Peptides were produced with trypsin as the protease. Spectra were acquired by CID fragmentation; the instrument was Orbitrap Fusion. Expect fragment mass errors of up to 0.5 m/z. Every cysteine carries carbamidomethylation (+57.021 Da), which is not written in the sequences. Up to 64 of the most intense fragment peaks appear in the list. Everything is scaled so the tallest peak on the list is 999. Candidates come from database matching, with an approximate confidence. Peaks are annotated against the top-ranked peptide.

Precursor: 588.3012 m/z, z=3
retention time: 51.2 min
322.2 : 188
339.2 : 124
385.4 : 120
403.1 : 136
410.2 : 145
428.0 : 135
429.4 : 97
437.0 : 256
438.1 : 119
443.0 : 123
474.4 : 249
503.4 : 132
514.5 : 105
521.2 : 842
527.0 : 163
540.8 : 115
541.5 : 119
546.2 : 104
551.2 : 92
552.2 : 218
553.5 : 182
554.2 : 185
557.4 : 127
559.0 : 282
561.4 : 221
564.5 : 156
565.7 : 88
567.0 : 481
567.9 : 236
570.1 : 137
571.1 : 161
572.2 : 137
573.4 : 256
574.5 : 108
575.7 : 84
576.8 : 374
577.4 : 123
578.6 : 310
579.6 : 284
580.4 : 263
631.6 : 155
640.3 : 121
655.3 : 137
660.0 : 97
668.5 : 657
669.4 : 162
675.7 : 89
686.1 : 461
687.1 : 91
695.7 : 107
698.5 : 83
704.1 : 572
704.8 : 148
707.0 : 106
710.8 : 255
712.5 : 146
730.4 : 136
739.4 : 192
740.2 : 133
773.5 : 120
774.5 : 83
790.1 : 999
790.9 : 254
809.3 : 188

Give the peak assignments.
322.2: y2 | 552.2: y4 | 668.5: y12++ | 704.1: y13++ | 739.4: y14++ | 790.1: y15++ | 514.5: b11++

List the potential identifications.
#1 ALTAAGGDIEKAIDDM(ox)R	0.99

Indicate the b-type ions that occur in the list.
b11.

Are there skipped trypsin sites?
The enzyme failed to cut after K11, giving a count of 1.

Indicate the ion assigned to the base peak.
m/z 790.1 is labelled y15++, which refers to the last 15 residues (TAAGGDIEKAIDDMR), charge 2+.

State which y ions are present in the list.
y2, y4, y12, y13, y14 and y15.